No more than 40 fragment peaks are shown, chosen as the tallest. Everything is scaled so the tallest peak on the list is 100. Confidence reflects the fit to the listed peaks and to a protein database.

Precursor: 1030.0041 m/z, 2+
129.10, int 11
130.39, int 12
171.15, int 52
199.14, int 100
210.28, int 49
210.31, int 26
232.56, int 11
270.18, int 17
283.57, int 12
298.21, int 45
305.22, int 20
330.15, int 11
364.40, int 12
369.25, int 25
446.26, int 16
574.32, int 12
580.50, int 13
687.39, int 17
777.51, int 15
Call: VVVVAC[Carbamidomethyl]DEDGNVDLQDLAK
Posterior probability: 0.90
Modifications: carbamidomethylation on C6
Elemental formula: C86H143N23O33S
Calculated mass: 2057.9939 Da
Precursor mass error: -0.1 ppm
Backbone bonds with an ion: 5 of 18
Species: Cupriavidus necator
Order not shown by the fragments: V4-D13, D16-K19
Peak assignments: y4 at 446.26, y5 at 574.32, y6 at 687.39, b2 at 199.14, b3 at 298.21, y1-H2O at 129.10, a2 at 171.15, int(VVA) at 270.18, int(VVVA) at 369.25

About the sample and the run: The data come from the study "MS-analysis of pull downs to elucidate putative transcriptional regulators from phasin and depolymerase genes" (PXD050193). The origin of the sample is Cupriavidus necator H16. Recorded for this sample: strain: Re2058/pCB113 (derived from H16); material: promoter pull-down eluate from crude protein extract; medium: mineral salts medium with canola oil and urea; treatment: promoter DNA pull-down. The protease here was trypsin. The spectra were recorded on Q Exactive HF. The software merged each recognised isotope cluster into one peak at charge 1.